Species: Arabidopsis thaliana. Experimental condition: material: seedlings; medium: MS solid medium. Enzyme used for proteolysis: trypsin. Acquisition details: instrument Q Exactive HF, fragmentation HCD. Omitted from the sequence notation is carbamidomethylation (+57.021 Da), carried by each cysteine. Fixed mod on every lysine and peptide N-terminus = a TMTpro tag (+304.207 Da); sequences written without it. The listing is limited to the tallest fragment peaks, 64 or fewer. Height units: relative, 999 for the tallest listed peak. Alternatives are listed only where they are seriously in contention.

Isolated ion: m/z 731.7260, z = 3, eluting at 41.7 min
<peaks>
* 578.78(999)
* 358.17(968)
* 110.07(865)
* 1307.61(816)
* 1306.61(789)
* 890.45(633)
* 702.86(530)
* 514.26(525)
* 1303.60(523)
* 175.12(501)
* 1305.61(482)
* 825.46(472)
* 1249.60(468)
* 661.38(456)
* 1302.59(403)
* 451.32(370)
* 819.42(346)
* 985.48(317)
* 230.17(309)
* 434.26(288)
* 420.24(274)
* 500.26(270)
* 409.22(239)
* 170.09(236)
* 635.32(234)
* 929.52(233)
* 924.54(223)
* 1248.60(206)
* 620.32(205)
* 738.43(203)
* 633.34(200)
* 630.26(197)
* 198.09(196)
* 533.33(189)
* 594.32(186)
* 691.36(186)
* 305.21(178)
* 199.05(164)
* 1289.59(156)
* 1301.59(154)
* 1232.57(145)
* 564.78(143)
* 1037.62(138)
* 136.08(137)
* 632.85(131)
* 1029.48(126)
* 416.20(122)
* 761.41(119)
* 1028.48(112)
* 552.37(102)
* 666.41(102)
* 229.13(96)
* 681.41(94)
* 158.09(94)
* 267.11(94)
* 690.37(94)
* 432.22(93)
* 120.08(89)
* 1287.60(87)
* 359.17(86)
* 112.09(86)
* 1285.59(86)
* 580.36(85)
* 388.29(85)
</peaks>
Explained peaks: 578.78 [b8^2+] | 110.07 [immonium H] | 890.45 [b6] | 514.26 [b7^2+] | 825.46 [y5] | 451.32 [y1] | 819.42 [b5] | 434.26 [b1] | 635.32 [b9^2+] | 620.32 [b3] | 738.43 [y4] | 691.36 [b4] | 305.21 [tag ion] | 1037.62 [y7] | 681.41 [y3] | 580.36 [y2]
Best candidate: EGEAQAHEIVSGTEK (secure)
Formula: C81[13C]14H155N21[15N]4O33
Intensity explained: 33%
Bonds covered: 13 of 14
Measured neutral mass: 2192.156 Da